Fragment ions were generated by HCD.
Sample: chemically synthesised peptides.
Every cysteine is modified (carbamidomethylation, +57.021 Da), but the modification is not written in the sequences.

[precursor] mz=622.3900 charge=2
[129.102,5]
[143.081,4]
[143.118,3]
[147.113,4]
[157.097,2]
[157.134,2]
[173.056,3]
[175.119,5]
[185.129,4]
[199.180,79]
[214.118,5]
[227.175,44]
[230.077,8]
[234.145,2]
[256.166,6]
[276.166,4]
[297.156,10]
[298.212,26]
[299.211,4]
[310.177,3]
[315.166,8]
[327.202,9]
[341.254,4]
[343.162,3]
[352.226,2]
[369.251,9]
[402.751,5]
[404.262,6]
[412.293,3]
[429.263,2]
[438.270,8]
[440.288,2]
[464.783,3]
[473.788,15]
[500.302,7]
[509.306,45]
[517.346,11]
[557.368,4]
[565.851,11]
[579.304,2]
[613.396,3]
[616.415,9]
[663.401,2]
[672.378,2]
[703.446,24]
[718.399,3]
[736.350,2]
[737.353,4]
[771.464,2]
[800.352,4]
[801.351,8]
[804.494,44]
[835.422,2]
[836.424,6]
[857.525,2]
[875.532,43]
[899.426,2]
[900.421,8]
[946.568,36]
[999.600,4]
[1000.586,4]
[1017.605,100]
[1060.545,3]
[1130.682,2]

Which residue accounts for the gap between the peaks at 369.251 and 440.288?
The residue matching the gap of 71.037 is alanine (A), residue mass 71.037.

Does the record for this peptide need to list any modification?
The answer is no.

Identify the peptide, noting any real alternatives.
LIAAATSVLKTR (99%)

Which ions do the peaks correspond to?
ion	m/z
y10+	1017.605
a2+	199.180
y10++	509.306
y7+	804.494
b2+	227.175
y8+	875.532
y9+	946.568
b3+	298.212
y6+	703.446
y9++	473.788
y4+	517.346
y11++	565.851
b4+	369.251
IAAA internal	327.202
y5+	616.415
y8++	438.270
AAAT internal	315.166
y10-H2O++	500.302
IAA internal	256.166
y3+	404.262
y7++	402.751
AAA internal	214.118
y1+	175.119
y10-NH3+	1000.586
y2+	276.166
a4+	341.254
AA internal	143.081
IA internal	185.129
y10-H2O+	999.600
a5+	412.293
y9-H2O++	464.783
y8-H2O+	857.525
b5+	440.288
IA-CO internal	157.134
y6++	352.226
y11+	1130.682
y8-H2O++	429.263

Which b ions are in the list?
b2, b3, b4 and b5.

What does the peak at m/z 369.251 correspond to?
The ion observed at m/z 369.251 is b4+. It represents the first 4 residues (LIAA), charge 1+.

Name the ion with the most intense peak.
The peak at m/z 1017.605 is assigned to y10+, which represents the last 10 residues (AAATSVLKTR), charge 1+.

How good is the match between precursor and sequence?
Theoretical m/z 622.3903; mass error -0.4 ppm.